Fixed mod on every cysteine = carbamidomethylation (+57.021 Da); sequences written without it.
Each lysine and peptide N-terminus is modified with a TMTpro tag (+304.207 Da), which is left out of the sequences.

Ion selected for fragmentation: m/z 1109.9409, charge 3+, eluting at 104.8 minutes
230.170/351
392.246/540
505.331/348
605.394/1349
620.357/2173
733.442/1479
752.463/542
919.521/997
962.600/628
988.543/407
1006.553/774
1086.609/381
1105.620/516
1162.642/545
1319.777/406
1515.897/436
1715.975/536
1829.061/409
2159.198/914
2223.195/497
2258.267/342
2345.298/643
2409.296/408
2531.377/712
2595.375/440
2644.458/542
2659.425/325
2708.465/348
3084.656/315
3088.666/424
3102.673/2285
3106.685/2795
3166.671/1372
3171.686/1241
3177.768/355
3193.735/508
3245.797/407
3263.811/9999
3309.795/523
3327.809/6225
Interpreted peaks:
m/z 392.246: b1
m/z 505.331: b2
m/z 605.394: y3
m/z 620.357: b3
m/z 733.442: b4
m/z 752.463: y4
m/z 919.521: b5
m/z 962.600: y6
m/z 988.543: b6-H2O
m/z 1006.553: b6
m/z 1105.620: b7
m/z 1162.642: b8
m/z 1319.777: y9
m/z 1515.897: y11-CH4SO
m/z 1715.975: y13-CH4SO
m/z 1829.061: y14-CH4SO
m/z 2159.198: y17-CH4SO
m/z 2223.195: y17
m/z 2258.267: y18-CH4SO
m/z 2345.298: y19-CH4SO
m/z 2409.296: y19
m/z 2531.377: y20-CH4SO
m/z 2595.375: y20
m/z 2644.458: y21-CH4SO
m/z 2659.425: b21-CH4SO
m/z 2708.465: y21
m/z 3327.809: p
Sequence: SIDIWSVGCILAEM[Oxidation]LSNRPIFPGK
Estimated confidence: confident, 99%
Runners-up: none close
PTMs: oxidation on M14
Elemental formula: C138[13C]14H245N33[15N]4O41S2
Calculated monoisotopic mass: 3326.8016 Da
Explained intensity: 53%
Cleavages seen: 12 of 23
Measured neutral mass: 3326.801 Da
Residues the ladder does not order: C9-L15, S16-R18, P19-I20, P22-K24

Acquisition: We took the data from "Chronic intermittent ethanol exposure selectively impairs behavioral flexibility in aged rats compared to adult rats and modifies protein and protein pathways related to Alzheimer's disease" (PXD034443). The sample was prepared from Rattus norvegicus. Sample conditions: material: hippocampus; time: aged (70 weeks old at start); tmt mix: ethanol gavage and water gavage rats; fraction: 4. Digestion was done with trypsin. These spectra were measured on Q Exactive HF.